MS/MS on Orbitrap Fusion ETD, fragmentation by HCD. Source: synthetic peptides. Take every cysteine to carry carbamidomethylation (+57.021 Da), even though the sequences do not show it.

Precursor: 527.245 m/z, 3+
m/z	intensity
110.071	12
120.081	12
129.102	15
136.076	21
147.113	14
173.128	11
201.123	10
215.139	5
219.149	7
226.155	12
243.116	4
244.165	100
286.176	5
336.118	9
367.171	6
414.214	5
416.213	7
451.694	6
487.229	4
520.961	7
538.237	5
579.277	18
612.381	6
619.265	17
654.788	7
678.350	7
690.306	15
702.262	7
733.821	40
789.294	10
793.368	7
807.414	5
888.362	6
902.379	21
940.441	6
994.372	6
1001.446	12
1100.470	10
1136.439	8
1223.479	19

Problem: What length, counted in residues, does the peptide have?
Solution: The peptide is 14 residues long.

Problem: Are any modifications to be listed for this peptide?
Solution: No modification to report.

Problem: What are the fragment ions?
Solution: imm. H 110.071 | imm. F 120.081 | y1-H2O 129.102 | imm. Y 136.076 | y1 147.113 | a2 173.128 | b2 201.123 | y2-H2O 226.155 | y2 244.165 | int(YGD) 336.118 | int(SAAH) 367.171 | y4 416.213 | b8²⁺ 451.694 | y5 579.277 | y10²⁺ 619.265 | y11²⁺ 654.788 | y6 678.350 | y12²⁺ 690.306 | y13²⁺ 733.821 | y7 793.368 | b8 902.379 | y8 940.441 | b9 1001.446 | y9 1100.470

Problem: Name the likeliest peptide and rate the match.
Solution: LSAAHCFDVYGDPK
Posterior probability: 99%
Competing matches: nothing close

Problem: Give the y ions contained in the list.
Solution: y1, y2, y4, y5, y6, y7, y8, y9, y10, y11, y12 and y13.

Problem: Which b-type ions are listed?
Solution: b2, b8 and b9.

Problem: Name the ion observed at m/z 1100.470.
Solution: m/z 1100.470 = y9; the last 9 residues (CFDVYGDPK), charge 1+.